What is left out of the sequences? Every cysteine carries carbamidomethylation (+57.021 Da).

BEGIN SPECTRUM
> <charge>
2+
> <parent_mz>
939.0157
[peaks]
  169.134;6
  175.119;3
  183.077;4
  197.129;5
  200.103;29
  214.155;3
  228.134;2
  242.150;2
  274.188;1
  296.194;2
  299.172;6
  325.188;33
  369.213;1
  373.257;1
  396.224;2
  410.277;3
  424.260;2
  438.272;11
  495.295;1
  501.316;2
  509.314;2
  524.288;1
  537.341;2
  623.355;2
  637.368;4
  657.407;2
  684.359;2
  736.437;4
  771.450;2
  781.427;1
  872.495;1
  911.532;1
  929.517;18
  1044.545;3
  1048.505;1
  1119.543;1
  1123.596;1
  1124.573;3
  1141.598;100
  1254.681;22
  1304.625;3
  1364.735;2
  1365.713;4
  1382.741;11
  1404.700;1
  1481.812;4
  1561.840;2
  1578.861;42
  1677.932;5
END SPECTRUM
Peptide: AQVPVQLPDGTNGVQVVR
Reliability: 0.99
Chemical formula: C81H137N25O26 | Theoretical neutral mass: 1876.0167 Da | Mass error: +0.1 ppm | Matched intensity: 93% | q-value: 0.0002 | Species: Streptomyces rimosus | Stretches of unproven order: A1-Q2, G13-V14
Labelled peaks: 169.134 internal VP-CO | 175.119 y1 | 183.077 b2-NH3 | 197.129 internal VP | 200.103 b2 | 214.155 internal QL-CO | 228.134 internal QV | 242.150 internal QL | 274.188 y2 | 299.172 b3 | 325.188 internal QVP | 373.257 y3 | 396.224 b4 | 424.260 internal QVPV | 438.272 internal PVQL | 495.295 b5 | 501.316 y4 | 623.355 b6 | 657.407 y6 | 736.437 b7 | 771.450 y7 | 781.427 y15-NH3^2 | 872.495 y8 | 929.517 y9 | 1044.545 y10 | 1123.596 y11-H2O | 1124.573 y11-NH3 | 1141.598 y11 | 1254.681 y12 | 1364.735 y13-H2O | 1365.713 y13-NH3 | 1382.741 y13 | 1481.812 y14 | 1561.840 y15-NH3 | 1578.861 y15 | 1677.932 y16

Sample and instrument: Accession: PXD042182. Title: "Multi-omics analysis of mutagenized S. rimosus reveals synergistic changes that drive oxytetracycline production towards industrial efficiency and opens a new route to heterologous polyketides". The sample was prepared from Streptomyces rimosus subsp. rimosus. Experimental condition: material: cells. The digesting enzyme was trypsin. The instrument in this experiment was Q Exactive HF. Where isotope peaks gave a fragment's charge, it was converted to its singly charged m/z.